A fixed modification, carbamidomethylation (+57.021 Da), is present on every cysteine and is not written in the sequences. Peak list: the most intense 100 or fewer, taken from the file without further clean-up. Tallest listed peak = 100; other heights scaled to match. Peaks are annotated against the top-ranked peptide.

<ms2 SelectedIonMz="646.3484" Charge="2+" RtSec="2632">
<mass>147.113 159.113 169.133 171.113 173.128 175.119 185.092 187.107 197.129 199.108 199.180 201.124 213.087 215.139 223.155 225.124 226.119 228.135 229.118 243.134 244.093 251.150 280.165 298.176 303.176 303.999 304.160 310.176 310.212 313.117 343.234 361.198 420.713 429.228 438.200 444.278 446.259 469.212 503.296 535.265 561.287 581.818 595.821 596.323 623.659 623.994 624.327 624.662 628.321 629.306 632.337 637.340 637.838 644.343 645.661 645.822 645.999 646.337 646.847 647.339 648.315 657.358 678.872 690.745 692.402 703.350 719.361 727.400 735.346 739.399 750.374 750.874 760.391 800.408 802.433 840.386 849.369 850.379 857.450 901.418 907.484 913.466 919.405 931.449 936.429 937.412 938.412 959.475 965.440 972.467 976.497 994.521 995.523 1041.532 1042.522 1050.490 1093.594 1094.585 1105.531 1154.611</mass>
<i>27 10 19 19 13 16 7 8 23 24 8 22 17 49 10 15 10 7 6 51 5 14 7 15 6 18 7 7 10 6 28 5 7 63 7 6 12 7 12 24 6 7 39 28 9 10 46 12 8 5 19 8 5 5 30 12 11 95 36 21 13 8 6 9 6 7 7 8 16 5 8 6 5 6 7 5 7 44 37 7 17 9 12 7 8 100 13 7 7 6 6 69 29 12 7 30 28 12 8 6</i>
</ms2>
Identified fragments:
mz,ion
147.113,y1 +K
343.234,y3 +PV
444.278,y4 +T
692.402,y6 +TF
907.484,y8 +SQ
994.521,y9 +S
1093.594,y10 +V
595.821,y11²⁺ +P
199.108,b2 +TP
298.176,b3 +V
802.433,y7-H2O
976.497,y9-H2O
280.165,b3-H2O
931.449,b9-H2O
171.113,a2
637.340,precursor-H2O²⁺
596.323,y11²⁺+i
637.838,precursor-H2O²⁺+i
995.523,y9+i
ID: TPVSSQTFTPVK [99%]
Molecular formula: C58H94N14O19
Explained intensity: 23%
Cleavages seen: 8 of 11
Protein: MORC family CW-type zinc finger 3 (MORC3, A0ABI0NXW8)
Protein positions: 495-506
Protein's organism: Bos taurus
Neutral mass: 1290.682 Da
Order not shown by the fragments: S5-Q6, T7-F8, P10-V11

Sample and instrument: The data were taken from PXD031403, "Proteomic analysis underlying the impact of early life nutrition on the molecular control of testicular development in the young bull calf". The analysed material came from Bos taurus. The sample: material: testes parenchyma. The protease here was trypsin. Data were collected with HCD fragmentation on Q Exactive.